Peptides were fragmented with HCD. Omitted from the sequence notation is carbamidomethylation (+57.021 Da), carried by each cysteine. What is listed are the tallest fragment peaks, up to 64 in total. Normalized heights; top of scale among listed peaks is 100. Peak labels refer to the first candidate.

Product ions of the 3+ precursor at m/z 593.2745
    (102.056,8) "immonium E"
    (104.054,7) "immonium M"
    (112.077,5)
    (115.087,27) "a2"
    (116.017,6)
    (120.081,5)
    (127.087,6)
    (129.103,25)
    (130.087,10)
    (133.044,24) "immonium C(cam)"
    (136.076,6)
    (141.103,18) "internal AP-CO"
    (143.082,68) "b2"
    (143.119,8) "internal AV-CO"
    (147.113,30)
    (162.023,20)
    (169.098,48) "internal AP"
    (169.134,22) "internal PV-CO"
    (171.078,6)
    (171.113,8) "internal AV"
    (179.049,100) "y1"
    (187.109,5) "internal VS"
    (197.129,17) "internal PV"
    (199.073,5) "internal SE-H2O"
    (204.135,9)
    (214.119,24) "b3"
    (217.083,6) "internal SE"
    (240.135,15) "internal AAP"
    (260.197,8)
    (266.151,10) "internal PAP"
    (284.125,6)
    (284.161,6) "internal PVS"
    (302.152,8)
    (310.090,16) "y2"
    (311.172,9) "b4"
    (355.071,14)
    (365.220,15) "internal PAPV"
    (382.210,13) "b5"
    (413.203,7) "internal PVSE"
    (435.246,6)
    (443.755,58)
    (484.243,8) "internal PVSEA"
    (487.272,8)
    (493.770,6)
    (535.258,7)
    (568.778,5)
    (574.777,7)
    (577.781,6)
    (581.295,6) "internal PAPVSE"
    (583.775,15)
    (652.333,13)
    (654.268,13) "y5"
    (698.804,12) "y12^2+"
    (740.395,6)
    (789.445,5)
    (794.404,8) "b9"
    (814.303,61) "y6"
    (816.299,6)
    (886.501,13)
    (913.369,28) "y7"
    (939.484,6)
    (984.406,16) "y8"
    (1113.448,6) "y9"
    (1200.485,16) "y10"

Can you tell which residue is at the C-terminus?
Cysteine [C].

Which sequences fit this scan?
1) AAAPAPVSEAVCRTSMC - near certain

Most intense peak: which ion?
Peak m/z 179.049 -> y1: the last residue (C), charge 1+.

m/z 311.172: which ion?
m/z 311.172 is due to b4, that is, the first 4 residues (AAAP), charge 1+.

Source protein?
Calpastatin (CAST, P20810), residues 397 to 413.

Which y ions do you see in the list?
y1, y2, y5, y6, y7, y8, y9, y10 and y12.